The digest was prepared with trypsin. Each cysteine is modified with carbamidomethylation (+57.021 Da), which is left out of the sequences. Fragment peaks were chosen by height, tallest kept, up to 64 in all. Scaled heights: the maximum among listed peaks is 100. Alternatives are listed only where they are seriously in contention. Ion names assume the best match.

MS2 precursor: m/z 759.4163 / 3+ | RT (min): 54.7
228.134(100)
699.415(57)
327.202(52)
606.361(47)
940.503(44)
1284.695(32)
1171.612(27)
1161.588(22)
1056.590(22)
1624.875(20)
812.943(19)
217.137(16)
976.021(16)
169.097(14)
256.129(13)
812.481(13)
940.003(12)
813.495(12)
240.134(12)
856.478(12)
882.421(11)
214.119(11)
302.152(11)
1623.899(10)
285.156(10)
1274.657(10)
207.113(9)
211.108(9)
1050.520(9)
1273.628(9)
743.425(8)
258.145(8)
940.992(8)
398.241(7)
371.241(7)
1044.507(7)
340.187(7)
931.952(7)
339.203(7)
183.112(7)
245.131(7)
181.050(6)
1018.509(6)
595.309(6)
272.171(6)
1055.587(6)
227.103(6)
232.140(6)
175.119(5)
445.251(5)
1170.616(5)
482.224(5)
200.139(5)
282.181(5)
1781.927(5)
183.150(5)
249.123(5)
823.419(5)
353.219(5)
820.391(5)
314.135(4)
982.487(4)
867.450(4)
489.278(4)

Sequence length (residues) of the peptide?
Peptide length = 21 residues.

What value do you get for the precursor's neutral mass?
2275.227 Da, found by subtracting 1.00728 from the m/z and multiplying the difference by 3.

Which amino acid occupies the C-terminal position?
Residue: lysine (K).

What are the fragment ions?
606.361 y5+; 743.425 y6+; 1056.590 y9+; 1171.612 y10+; 1284.695 y11+; 1781.927 y16+; 940.003 y17++; 228.134 b2+; 327.202 b3+; 398.241 b4+; 211.108 b2-NH3+; 1274.657 b13-NH3+; 200.139 a2+; 169.097 internal AP; 214.119 internal NV; 227.103 internal PE; 240.134 internal APA; 256.129 internal PAS; 285.156 internal NVA; 314.135 internal SPE; 339.203 internal VAPA; 340.187 internal PEL; 482.224 internal PASPE; 595.309 internal PASPEL

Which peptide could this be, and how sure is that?
INVAPASPELLDAELHPAYKK
ID confidence: firm, 99%

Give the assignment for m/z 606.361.
The peak at m/z 606.361 is the ion y5+, which here means the last 5 residues (PAYKK), charge 1+.

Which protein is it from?
Senescence domain-containing protein (SMACR_00747, A0A8S8ZV82), residues 246 to 266.

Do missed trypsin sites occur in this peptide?
The peptide has 1, after K20.